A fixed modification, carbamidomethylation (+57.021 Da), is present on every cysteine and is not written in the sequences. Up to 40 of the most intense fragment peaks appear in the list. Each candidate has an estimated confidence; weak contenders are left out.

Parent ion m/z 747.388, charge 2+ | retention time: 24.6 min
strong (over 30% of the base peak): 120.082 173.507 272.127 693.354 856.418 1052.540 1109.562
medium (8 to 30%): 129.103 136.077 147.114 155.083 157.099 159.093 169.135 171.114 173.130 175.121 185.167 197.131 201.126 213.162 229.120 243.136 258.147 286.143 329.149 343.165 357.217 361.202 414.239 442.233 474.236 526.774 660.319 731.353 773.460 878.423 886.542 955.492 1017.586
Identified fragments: 120.082 = imm. F, 129.103 = a2, 136.077 = imm. Y, 155.083 = int(GP), 157.099 = b2, 159.093 = imm. W, 169.135 = int(PV-CO), 171.114 = int(LG), 175.121 = y1, 197.131 = int(PV), 201.126 = int(DL-CO), 229.120 = int(DL), 272.127 = b3, 286.143 = int(GDL), 343.165 = int(GDLG), 361.202 = y2, 414.239 = a5, 442.233 = b5, 526.774 = y8 2+, 693.354 = y5, 856.418 = y6, 955.492 = y7, 1052.540 = y8, 1109.562 = y9
Ranking: {"VGDLGPVYGFQWR": "99%"}
Elemental formula: C71H100N18O18 | Share of listed intensity explained: 72% | Backbone bonds with an ion: 9 of 12 | Protein match: Thymidylate synthase (CDC21, P06785) | Position in protein: 110-122 | Observed mass: 1492.761 Da

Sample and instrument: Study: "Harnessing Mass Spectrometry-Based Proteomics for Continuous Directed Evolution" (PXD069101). Origin (species): Saccharomyces cerevisiae. Conditions of this sample: method: nano C18 LC, Orbitrap Fusion DDA, label-free. Proteins were subjected to digestion with trypsin. Fragmentation used: HCD.